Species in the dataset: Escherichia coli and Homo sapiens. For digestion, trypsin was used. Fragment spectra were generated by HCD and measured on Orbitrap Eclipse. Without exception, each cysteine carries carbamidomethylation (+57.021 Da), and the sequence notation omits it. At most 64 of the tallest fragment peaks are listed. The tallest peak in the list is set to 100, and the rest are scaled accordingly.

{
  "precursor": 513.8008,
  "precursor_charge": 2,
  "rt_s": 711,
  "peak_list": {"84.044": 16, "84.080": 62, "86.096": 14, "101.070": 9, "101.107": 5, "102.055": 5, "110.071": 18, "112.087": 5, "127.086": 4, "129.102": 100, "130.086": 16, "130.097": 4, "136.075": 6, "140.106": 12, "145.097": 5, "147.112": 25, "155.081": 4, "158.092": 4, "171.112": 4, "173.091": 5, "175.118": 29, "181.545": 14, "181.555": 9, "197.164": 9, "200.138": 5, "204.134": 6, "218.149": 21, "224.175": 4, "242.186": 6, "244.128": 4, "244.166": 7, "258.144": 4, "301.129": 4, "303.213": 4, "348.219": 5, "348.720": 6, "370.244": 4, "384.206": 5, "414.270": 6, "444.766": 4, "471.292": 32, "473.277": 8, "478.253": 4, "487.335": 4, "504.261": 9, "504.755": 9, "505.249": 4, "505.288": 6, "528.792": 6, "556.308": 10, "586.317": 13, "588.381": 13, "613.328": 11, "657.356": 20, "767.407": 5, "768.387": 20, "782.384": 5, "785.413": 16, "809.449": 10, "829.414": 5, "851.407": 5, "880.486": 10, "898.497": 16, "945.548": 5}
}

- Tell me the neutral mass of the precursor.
  Mass (neutral) 1025.587 Da, computed as (m/z − 1.00728) × 2.

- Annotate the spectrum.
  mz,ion
147.112,y1 +K
218.149,y2 +A
414.270,y4 +PV
471.292,y5 +G
586.317,y6 +N[+0.9840]
657.356,y7 +A
785.413,y8 +Q
898.497,y9 +L
242.186,b2 +KL
370.244,b3 +Q
556.308,b5 +AN[+0.9840]
613.328,b6 +G
809.449,b8 +PV
880.486,b9 +A
129.102,y1-18
130.086,y1-17
200.138,y2-18
768.387,y8-17
224.175,b2-18
101.107,a1
505.288,p-17^2
84.044,imm. Q-17
84.080,imm. K-17
86.096,imm. L/I
101.070,imm. Q

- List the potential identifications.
  #1 KLQAN[+0.9840]GPVAK, probability 0.99